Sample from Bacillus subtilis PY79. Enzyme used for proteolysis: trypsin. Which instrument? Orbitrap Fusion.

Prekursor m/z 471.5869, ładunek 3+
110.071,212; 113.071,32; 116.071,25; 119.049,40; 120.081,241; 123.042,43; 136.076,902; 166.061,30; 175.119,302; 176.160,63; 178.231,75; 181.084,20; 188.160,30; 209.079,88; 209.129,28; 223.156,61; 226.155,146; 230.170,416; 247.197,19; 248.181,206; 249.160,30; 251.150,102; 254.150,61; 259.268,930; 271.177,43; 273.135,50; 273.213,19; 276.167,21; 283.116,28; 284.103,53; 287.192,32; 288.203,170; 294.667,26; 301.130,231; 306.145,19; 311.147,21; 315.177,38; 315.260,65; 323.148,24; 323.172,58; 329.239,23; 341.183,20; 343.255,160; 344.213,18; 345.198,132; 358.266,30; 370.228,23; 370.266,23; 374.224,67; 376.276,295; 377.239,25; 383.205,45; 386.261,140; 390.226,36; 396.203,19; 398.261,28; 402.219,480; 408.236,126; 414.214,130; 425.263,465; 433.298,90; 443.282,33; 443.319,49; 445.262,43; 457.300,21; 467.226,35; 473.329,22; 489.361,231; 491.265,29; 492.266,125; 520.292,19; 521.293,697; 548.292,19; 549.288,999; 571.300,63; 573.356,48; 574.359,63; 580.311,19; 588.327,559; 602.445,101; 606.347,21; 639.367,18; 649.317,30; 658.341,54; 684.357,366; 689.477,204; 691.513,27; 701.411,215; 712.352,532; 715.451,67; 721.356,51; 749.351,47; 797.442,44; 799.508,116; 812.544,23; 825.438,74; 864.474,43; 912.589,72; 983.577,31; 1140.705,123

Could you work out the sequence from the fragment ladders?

With a charge of 3+, the precursor at m/z 471.5869 amounts to 1411.739 Da as a neutral molecule.

The y-ion series, read from the C-terminus, with a start of 19.018 (water plus a proton):
y1 175.119: +156.101 = R
y2 288.203: +113.084 = L/I
y3 425.263: +137.060 = H
y4 588.327: +163.064 = Y
y5 701.411: +113.084 = L/I
y6 864.474: +163.063 = Y
Last y ion to whole peptide (MH+): 548.27 = a gap, left open

b-ion ladder, read starting at the N-terminus, from a single proton (1.007):
b1 345.198: +344.191 = D with the terminal +229.16
b2 402.219: +57.021 = G
b3 549.288: +147.069 = F
b4 712.352: +163.064 = Y
b5 825.438: +113.086 = L/I

With a calculated mass of 1411.745 Da, (+229.16)-DGFYLYHLR is the matched peptide. The steps do not tell L from I, so the letters chosen there are not shown by the ladders.

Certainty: 99%
Matched peaks: H immonium (110.071), F immonium (120.081), Y immonium (136.076), y1 (175.119), internal-HL-28 (223.156), cleaved tag (230.170), internal-HL (251.150), y2-17 (271.177), internal-YH-28 (273.135), y2 (288.203), y4^2 (294.667), internal-YH (301.130), b1 (345.198), a2 (374.224), b2 (402.219), y3-17 (408.236), internal-LYH (414.214), y3 (425.263), a3 (521.293), b3 (549.288), y4-17 (571.300), y4 (588.327), a4 (684.357), y5 (701.411), b4 (712.352), a5 (797.442), b5 (825.438), y6 (864.474)